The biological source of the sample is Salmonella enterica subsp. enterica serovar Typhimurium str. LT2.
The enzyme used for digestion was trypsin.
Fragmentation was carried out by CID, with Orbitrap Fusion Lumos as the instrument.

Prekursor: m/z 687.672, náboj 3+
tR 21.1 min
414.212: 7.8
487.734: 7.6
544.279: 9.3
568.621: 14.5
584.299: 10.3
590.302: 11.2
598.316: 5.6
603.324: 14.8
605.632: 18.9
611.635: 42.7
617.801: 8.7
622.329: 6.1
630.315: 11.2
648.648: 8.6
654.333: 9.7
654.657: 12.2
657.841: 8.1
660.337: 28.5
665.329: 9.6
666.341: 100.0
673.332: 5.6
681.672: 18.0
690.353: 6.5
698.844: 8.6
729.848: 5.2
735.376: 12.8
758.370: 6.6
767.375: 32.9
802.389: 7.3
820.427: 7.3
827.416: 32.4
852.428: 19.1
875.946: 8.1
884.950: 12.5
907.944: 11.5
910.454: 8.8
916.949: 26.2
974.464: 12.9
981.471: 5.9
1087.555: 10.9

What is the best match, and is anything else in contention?
1) VEEGLHHTAIM(ox)HSQNVSR, 99%

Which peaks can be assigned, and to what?
603.324 -> y5, 690.353 -> y6, 827.416 -> y7, 414.212 -> y7^2, 630.315 -> y11^2, 698.844 -> y12^2, 767.375 -> y13^2, 852.428 -> y15^2, 568.621 -> y15^3, 916.949 -> y16^2, 611.635 -> y16^3, 981.471 -> y17^2, 665.329 -> b6, 802.389 -> b7, 1087.555 -> b10, 544.279 -> b10^2, 617.801 -> b11^2, 729.848 -> b13^2, 673.332 -> y6-17, 910.454 -> y8-64, 598.316 -> y11-64^2, 735.376 -> y13-64^2, 758.370 -> y13-18^2, 820.427 -> y15-64^2, 884.950 -> y16-64^2, 907.944 -> y16-18^2, 666.341 -> parent-64^3, 681.672 -> parent-18^3